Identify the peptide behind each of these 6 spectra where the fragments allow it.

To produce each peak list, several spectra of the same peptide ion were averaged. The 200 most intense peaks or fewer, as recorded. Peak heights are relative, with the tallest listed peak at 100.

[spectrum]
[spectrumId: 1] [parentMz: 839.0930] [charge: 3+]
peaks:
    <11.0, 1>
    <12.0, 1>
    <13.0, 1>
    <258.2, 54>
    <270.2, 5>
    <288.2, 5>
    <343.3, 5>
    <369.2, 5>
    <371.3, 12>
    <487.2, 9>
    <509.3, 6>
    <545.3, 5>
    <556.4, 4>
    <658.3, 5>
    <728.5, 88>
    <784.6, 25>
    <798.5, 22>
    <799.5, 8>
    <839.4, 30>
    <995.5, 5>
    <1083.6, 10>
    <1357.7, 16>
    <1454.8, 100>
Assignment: SAVLSSMQGSLPGGC(cam)DAVDKIPVAR
Estimated confidence: probable, 90%
Could also be: none in contention
Explained intensity: 62%
Marked peaks:
b3: 258.2
a4: 343.3
b4: 371.3
b6: 545.3
b7-H2O: 658.3
y15^2+: 784.6
y7: 798.5
y7 isotope: 799.5
y10: 1083.6
y13: 1357.7
y14: 1454.8

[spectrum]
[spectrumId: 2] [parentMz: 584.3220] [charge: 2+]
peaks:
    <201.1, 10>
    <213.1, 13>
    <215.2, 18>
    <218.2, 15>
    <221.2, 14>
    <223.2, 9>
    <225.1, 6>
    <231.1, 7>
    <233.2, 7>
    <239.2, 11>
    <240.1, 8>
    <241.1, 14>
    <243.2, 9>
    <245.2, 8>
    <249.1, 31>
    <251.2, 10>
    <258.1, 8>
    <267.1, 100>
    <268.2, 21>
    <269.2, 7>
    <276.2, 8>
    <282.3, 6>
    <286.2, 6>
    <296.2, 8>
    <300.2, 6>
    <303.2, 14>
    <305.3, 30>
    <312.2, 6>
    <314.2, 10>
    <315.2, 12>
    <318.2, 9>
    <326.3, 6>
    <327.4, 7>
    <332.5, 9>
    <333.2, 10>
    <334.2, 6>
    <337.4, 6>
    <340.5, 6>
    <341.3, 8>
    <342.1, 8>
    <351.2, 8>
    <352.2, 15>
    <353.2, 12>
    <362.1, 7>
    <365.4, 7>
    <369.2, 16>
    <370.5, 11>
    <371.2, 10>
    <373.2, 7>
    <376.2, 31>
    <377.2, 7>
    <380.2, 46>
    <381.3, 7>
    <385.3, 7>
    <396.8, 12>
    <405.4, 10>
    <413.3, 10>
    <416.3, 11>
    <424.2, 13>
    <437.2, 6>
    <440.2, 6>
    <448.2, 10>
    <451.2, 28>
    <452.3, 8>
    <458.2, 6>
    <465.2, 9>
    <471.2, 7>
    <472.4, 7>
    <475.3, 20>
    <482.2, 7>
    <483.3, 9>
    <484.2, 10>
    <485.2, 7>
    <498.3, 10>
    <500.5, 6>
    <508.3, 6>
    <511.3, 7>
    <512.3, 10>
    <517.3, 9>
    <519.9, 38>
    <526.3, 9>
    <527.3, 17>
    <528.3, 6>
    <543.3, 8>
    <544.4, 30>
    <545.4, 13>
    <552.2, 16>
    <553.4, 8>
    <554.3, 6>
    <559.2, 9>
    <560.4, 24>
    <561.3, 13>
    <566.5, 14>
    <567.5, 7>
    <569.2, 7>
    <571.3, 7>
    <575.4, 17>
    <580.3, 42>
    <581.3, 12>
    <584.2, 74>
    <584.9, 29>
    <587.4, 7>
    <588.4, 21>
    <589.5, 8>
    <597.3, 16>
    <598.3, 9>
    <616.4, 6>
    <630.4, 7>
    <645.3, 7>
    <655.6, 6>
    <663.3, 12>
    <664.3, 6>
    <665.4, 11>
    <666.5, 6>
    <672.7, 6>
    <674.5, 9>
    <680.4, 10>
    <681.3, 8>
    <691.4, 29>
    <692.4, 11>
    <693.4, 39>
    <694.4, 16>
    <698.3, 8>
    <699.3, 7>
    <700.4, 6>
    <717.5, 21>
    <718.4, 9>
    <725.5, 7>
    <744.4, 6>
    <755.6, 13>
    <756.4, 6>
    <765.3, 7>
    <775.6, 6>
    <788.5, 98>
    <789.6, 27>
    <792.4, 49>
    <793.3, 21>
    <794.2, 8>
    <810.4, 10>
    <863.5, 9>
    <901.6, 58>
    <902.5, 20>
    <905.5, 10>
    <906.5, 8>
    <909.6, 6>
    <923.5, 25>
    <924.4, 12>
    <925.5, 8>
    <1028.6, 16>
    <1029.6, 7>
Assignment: (ac)-SHLAELVASAK
Estimated confidence: secure, 99%
Could also be: none in contention
Explained intensity: 42%
Marked peaks:
y2-NH3: 201.1
y2: 218.2
a2: 239.2
b2-H2O: 249.1
b2: 267.1
y3: 305.3
a3: 352.2
y4: 376.2
y4 isotope: 377.2
b3: 380.2
b3 isotope: 381.3
b4: 451.2
b4 isotope: 452.3
y5: 475.3
y10^2+: 519.9
prec-H2O^2+: 575.4
b5: 580.3
b5 isotope: 581.3
y6: 588.4
y6 isotope: 589.5
b6: 693.4
b6 isotope: 694.4
y7: 717.5
y7 isotope: 718.4
y8: 788.5
y8 isotope: 789.6
b7: 792.4
b7 isotope: 793.3
b8: 863.5
y9: 901.6
y9 isotope: 902.5

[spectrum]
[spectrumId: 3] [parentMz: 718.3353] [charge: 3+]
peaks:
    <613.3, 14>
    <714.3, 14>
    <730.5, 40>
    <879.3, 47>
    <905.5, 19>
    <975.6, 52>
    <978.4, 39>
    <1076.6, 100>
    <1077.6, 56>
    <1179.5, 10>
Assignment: VDDDGETM(ox)VVTASSVEQNLK
Estimated confidence: probable, 90%
Could also be: none in contention
Explained intensity: 93%
Marked peaks:
b6-H2O: 613.3
b7-H2O: 714.3
y6: 730.5
b8: 879.3
y9: 975.6
b9: 978.4
y10: 1076.6
y10 isotope: 1077.6

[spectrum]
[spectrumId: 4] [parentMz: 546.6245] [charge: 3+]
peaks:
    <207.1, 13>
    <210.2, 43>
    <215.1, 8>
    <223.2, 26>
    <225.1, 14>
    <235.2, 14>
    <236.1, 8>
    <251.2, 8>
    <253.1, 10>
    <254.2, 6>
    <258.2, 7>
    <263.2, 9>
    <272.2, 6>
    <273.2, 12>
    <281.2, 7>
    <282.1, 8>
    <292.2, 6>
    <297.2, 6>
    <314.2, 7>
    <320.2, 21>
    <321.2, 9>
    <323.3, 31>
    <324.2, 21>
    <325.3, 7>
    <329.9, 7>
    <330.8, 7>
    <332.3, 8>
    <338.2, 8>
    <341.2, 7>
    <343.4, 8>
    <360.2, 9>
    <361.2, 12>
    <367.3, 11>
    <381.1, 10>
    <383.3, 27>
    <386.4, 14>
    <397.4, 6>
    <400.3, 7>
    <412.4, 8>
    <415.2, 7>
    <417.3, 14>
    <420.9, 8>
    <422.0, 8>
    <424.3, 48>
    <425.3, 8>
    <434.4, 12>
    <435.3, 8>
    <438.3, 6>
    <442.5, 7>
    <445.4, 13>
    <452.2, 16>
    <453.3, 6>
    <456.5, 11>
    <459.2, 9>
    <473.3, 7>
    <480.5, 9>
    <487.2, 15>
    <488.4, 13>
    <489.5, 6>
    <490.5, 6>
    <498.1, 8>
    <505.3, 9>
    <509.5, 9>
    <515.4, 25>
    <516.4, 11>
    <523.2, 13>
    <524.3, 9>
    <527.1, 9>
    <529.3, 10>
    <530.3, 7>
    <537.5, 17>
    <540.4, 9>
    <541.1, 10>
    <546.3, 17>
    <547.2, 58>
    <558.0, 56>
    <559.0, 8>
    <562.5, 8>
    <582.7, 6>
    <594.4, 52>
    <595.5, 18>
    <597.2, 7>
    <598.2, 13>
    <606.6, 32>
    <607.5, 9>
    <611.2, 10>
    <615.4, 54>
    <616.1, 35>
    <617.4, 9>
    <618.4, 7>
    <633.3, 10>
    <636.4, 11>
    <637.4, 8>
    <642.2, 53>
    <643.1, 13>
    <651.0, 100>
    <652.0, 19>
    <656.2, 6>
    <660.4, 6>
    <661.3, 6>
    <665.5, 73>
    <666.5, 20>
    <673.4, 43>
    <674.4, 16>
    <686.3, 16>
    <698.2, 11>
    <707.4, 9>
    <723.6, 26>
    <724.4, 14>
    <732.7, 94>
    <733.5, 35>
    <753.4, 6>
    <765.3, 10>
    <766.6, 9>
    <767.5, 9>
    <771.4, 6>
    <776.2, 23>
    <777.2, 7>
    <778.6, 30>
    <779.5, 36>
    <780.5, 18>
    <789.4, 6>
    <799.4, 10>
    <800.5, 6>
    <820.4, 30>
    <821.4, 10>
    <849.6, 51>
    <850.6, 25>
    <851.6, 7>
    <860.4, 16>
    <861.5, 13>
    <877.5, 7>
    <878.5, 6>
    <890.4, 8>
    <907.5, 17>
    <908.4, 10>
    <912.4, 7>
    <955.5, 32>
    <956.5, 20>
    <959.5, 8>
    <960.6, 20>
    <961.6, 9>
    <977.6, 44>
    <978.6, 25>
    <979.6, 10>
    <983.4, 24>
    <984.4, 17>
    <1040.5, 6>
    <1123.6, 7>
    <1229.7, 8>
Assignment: SSYAN(deam)HQALAGLTL(+6)GK
Estimated confidence: secure, 99%
Could also be: none in contention
Explained intensity: 37%
Marked peaks:
b3-H2O: 320.2
y3: 323.3
b3: 338.2
y4: 424.3
b9^2+: 487.2
y5: 537.5
y11^2+: 558.0
y6: 594.4
y6 isotope: 595.5
y12^2+: 615.4
a6: 633.3
y13^2+: 651.0
b6: 661.3
y7: 665.5
y7 isotope: 666.5
y14^2+: 732.7
b7-H2O: 771.4
y15^2+: 776.2
y8: 778.6
b7: 789.4
y9: 849.6
y9 isotope: 850.6
b8: 860.4
b9-H2O: 955.5
b9-H2O isotope: 956.5
y10: 977.6
y10 isotope: 978.6
y12: 1229.7

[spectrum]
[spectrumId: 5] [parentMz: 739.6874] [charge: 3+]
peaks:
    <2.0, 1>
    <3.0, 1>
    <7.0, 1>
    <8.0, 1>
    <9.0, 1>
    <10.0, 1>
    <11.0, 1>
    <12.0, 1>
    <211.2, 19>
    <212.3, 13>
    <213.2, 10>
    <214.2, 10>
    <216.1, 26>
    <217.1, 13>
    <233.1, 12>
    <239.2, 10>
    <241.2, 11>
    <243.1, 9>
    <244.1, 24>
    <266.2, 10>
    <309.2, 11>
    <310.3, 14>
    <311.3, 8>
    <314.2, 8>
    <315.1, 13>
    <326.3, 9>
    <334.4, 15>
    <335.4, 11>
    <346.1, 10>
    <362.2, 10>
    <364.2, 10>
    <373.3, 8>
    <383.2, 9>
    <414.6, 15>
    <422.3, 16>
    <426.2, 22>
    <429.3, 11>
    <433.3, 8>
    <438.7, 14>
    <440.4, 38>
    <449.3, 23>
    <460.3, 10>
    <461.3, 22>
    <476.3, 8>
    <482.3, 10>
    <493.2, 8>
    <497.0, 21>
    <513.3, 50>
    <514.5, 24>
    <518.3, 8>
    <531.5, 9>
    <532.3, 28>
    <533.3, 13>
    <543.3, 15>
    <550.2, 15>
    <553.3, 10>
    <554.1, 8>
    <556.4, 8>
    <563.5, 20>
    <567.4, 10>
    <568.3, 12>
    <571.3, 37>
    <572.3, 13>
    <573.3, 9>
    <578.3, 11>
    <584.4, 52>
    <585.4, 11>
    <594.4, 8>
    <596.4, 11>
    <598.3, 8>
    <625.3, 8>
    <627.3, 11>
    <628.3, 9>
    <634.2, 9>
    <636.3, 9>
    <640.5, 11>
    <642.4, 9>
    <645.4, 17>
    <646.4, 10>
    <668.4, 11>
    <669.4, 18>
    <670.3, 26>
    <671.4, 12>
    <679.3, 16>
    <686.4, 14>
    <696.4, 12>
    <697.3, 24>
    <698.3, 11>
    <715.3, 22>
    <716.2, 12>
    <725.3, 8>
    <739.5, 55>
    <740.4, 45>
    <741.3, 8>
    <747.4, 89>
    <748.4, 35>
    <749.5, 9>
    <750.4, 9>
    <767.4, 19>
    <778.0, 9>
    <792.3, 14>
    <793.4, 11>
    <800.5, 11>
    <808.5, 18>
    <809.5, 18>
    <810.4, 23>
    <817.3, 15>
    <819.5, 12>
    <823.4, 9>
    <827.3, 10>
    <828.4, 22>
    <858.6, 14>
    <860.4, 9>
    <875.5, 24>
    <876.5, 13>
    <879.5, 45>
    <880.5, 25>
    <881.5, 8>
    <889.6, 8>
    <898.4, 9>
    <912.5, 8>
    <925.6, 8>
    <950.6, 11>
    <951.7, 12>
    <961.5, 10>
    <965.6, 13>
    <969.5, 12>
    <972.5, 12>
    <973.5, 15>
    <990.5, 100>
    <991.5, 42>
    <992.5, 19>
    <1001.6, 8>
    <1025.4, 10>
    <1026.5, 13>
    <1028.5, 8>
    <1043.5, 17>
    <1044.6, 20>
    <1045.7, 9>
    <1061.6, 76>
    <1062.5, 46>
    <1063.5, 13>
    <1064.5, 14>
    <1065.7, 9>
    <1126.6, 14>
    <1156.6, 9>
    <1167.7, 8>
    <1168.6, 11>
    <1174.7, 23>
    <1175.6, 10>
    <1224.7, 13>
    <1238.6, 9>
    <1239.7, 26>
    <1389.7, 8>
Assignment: TSYSEFLSQLAN(deam)QYASC(cam)L(+6)K
Estimated confidence: secure, 99%
Could also be: none in contention
Explained intensity: 33%
Marked peaks:
y3: 426.2
y4: 513.3
y9^2+: 531.5
y5-NH3: 567.4
b5: 568.3
y5: 584.4
y5 isotope: 585.4
b6-H2O: 697.3
b6-H2O isotope: 698.3
b6: 715.3
b6 isotope: 716.2
y6: 747.4
y6 isotope: 748.4
b7-H2O: 810.4
b7: 828.4
y7: 875.5
y7 isotope: 876.5
y8-H2O: 972.5
y8-NH3: 973.5
y8: 990.5
y8 isotope: 991.5
b9: 1043.5
y9: 1061.6
y9 isotope: 1062.5
b10: 1156.6
y10: 1174.7
y10 isotope: 1175.6
y12: 1389.7

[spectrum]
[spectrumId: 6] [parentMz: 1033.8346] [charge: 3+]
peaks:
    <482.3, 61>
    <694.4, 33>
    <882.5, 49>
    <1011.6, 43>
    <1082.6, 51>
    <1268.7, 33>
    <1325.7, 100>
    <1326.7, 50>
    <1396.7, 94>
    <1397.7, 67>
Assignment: TQFMGPEGVGNASLSNIAGDAAEGML(+6)VTMPK
Estimated confidence: uncertain, 60%
Could also be: another sequence or form [uncertain, 40%]
Marked peaks:
y6: 694.4
y8: 882.5
y9: 1011.6
y10: 1082.6
y12: 1268.7
y13: 1325.7
y13 isotope: 1326.7
y14: 1396.7
y14 isotope: 1397.7

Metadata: The sample derives from Escherichia coli. Fragmented using HCD. Fragment m/z values are accurate only to about 0.5.